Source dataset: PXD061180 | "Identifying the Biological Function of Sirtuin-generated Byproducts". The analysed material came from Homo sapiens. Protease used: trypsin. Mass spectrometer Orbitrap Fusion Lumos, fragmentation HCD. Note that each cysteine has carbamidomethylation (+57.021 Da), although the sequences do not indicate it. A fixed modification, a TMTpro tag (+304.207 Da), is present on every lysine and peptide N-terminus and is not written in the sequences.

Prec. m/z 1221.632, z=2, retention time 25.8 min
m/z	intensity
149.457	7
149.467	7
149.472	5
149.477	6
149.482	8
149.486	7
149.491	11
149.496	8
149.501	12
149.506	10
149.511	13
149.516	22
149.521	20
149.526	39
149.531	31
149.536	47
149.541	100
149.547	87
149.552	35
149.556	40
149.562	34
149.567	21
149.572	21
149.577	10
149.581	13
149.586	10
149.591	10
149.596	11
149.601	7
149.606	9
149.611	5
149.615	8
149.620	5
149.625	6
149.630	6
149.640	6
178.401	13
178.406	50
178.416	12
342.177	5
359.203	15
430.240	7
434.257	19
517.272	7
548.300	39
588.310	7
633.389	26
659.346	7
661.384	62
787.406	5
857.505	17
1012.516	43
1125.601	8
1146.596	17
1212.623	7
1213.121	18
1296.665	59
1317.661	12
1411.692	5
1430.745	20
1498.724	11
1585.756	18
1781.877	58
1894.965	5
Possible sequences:
- ENLPVSSDGNLPQQAASAPSR: 99%
PTMs: only the fixed ones | Molecular formula: C96[13C]7H169N29[15N]2O37 | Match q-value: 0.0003 | Species: Homo sapiens | Order not fixed by the main ion series: P4-V5, G9-N10, P12-Q13, P19-R21
Identified fragments: 342.177: y3-NH3, 359.203: y3, 430.240: y4, 434.257: b1, 517.272: y5, 548.300: b2, 588.310: y6, 633.389: a3, 659.346: y7, 661.384: b3, 787.406: y8, 857.505: b5, 1012.516: y10, 1125.601: y11, 1146.596: b8, 1212.623: precursor-H2O^2, 1213.121: precursor-NH3^2, 1296.665: y13, 1317.661: b10, 1411.692: y14, 1430.745: b11, 1498.724: y15, 1585.756: y16, 1781.877: y18, 1894.965: y19